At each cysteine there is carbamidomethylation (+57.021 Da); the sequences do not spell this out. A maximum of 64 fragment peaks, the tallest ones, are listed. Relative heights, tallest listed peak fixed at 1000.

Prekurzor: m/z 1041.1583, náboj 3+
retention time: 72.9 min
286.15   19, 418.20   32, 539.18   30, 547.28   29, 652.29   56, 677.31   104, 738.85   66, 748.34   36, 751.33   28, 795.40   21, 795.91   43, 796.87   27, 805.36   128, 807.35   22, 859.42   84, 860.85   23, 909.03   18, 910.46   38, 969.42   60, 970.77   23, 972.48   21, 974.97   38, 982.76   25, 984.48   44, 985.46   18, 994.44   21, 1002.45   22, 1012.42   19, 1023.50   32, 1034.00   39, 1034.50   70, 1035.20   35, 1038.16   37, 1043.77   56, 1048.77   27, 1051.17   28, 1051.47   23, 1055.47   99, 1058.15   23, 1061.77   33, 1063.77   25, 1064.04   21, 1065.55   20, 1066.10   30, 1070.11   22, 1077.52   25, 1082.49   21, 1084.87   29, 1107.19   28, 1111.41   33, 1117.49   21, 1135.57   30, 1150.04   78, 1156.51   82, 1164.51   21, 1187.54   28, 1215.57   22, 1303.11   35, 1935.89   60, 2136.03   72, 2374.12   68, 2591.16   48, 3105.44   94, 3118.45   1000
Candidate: IVFYNRPMNPENIETFTSYGACVDQR (confidence 90%)
Modifications: only the fixed ones; Formula: C137H205N37O43S2; Calculated monoisotopic mass: 3120.4433 Da; Error: +3.1 ppm; Intensity explained: 31%; Bonds covered: 11 of 25; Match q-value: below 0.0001; Neutral mass: 3120.453 Da; Residues the ladder does not order: I1-N9, P10-E14, D24-R26
Peak assignments: y2-NH3 286.15, y3 418.20, y11++ 652.29, y5 677.31, y6 748.34, y7 805.36, b14++ 859.42, b16-NH3++ 974.97, b17++ 1034.00, b17++ 13C 1034.50, y9 1055.47, b18++ 1077.52, b9 1135.57, b19-H2O++ 1150.04, y10 1156.51, b22++ 1303.11, b18-H2O 2136.03, b20 2374.12

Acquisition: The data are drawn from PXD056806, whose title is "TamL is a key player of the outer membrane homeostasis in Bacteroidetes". Source organism: Flavobacterium johnsoniae. The protein sample was treated with trypsin for digestion. The spectra were recorded on timsTOF Pro.